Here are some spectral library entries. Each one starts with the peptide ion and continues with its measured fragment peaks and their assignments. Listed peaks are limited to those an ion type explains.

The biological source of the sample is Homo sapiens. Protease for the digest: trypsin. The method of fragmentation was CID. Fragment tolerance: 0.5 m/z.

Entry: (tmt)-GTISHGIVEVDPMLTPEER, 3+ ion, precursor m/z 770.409
363.38   4.96 b5++
391.70   38.77 b6++
448.46   28.43 b7++
486.96   9.45 y8++
497.79   24.47 b8++
530.29   24.72 y4
531.19   6.86 y4 iso1
562.50   100.00 b9++
570.31   4.78 b4-H2O
588.48   5.40 b4
612.10   78.31 b10++
631.27   18.70 y5
632.23   7.57 y5 iso1
669.25   96.27 b11++
718.03   11.96 b12++
744.31   7.86 y6
783.42   6.80 b13++
840.24   20.97 b14++
875.42   8.18 y7
877.44   5.13 b7-H2O
890.49   12.38 b15++
972.40   68.97 y8
1087.45   32.01 y9
1088.39   18.80 y9 iso1
1186.46   9.64 y10
1187.41   8.22 y10 iso1
1315.63   9.59 y11
1414.75   7.01 y12
1415.81   6.65 y12 iso1
Probability: 0.99

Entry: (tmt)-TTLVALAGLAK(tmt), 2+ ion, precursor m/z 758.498
376.28   39.71 y1
432.23   15.20 b2
447.38   41.91 y2
545.32   36.41 b3
560.33   11.04 y3
617.29   86.51 y4
618.26   18.46 y4 iso1
644.39   73.23 b4
645.51   13.27 b4 iso1
671.44   15.23 y5-NH3
688.42   63.13 y5
689.49   16.51 y5 iso1
749.60   100.00 precursor-H2O++
801.48   42.32 y6
802.37   10.88 y6 iso1
828.53   54.82 b6
829.54   15.54 b6 iso1
872.51   68.41 y7
873.60   21.58 y7 iso1
899.52   69.88 b7
900.66   20.27 b7 iso1
956.62   27.03 b8
971.53   38.36 y8
972.72   14.92 y8 iso1
1069.71   28.73 b9
1084.76   15.34 y9
1140.66   19.35 b10
1185.82   13.93 y10
Probability: 0.99

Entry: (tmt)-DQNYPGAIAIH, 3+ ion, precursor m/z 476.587
136.14   6.63 immonium Y
339.96   100.00 y7++
345.14   2.12 b1
375.87   66.75 b4++
421.40   4.58 y8++
453.16   11.22 y4
456.20   5.61 b2-NH3
524.39   2.76 y5
580.31   2.09 b9++
581.33   8.86 y6
582.31   3.23 y6 iso1
587.29   49.54 b3
588.27   11.70 b3 iso1
678.34   76.61 y7
679.43   33.15 y7 iso1
750.37   33.69 b4
751.39   10.70 b4 iso1
Probability: 0.99

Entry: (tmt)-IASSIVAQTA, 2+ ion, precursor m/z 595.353
390.15   1.85 y4
436.21   10.15 b7++
489.24   2.03 y5
586.40   100.00 precursor-H2O++
701.38   4.30 b5
800.39   6.17 b6
801.47   1.87 b6 iso1
999.58   4.56 b8
Probability: 0.99

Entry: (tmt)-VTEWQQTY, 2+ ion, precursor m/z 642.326
283.18   6.96 y2
393.24   2.24 y3-H2O
411.17   3.49 y3
539.33   2.65 y4
559.31   3.92 b3
633.48   100.00 precursor-H2O++
725.45   3.18 y5
745.41   5.42 b4
873.36   9.74 b5
874.45   2.64 b5 iso1
1001.52   13.24 b6
1002.52   3.92 b6 iso1
1102.59   1.02 b7
Probability: 0.99